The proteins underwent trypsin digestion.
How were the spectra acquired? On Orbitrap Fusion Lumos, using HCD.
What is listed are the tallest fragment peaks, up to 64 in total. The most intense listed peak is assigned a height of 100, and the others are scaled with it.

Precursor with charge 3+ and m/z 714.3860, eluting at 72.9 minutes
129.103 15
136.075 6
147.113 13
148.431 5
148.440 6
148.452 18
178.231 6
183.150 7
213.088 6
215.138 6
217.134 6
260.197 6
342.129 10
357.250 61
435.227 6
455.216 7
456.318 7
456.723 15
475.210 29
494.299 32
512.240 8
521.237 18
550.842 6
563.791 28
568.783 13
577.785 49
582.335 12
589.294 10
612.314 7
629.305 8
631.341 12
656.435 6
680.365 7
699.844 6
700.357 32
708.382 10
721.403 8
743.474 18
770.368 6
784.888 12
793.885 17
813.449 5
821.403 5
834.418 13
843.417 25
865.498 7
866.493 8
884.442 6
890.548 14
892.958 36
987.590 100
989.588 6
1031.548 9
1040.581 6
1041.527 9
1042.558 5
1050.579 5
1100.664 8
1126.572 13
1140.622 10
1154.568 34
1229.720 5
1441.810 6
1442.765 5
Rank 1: GRTC(+57.02)PKPDELPFSTVVPLK
How sure: almost certain
Chemical formula: C96H157N25O28S
Calculated monoisotopic mass: 2140.1351 Da
Precursor mass error: +0.5 ppm
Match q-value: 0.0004
Observed mass: 2140.136 Da
Residues the ladder does not order: R2-C4, P5-K6, P7-D8
Matched peaks:
129.103 15 y1-H2O
136.075 6 ?
147.113 13 y1
148.431 5 ?
148.440 6 ?
148.452 18 ?
178.231 6 ?
183.150 7 ?
213.088 6 int. PD
215.138 6 ?
217.134 6 ?
260.197 6 y2
342.129 10 int. PDE
357.250 61 y3
435.227 6 int. FSTV
455.216 7 int. PDEL
456.318 7 y4
456.723 15 b8^2
475.210 29 b4
494.299 32 y9^2
512.240 8 b9-H2O^2
521.237 18 b9^2
550.842 6 y10^2
563.791 28 ?
568.783 13 b10-H2O^2
577.785 49 b10^2
582.335 12 ?
589.294 10 ?
612.314 7 ?
629.305 8 ?
631.341 12 ?
656.435 6 y6
680.365 7 int. PKPDEL
699.844 6 b12^2
700.357 32 b6
708.382 10 precursor-H2O^3
721.403 8 y13^2
743.474 18 y7
770.368 6 ?
784.888 12 b14-H2O^2
793.885 17 b14^2
813.449 5 ?
821.403 5 ?
834.418 13 b15-H2O^2
843.417 25 b15^2
865.498 7 ?
866.493 8 ?
884.442 6 b16-NH3^2
890.548 14 y8
892.958 36 b16^2
987.590 100 y9
989.588 6 ?
1031.548 9 ?
1040.581 6 ?
1041.527 9 ?
1042.558 5 y18^2
1050.579 5 ?
1100.664 8 y10
1126.572 13 a10
1140.622 10 ?
1154.568 34 b10
1229.720 5 y11
1441.810 6 y13
1442.765 5 ?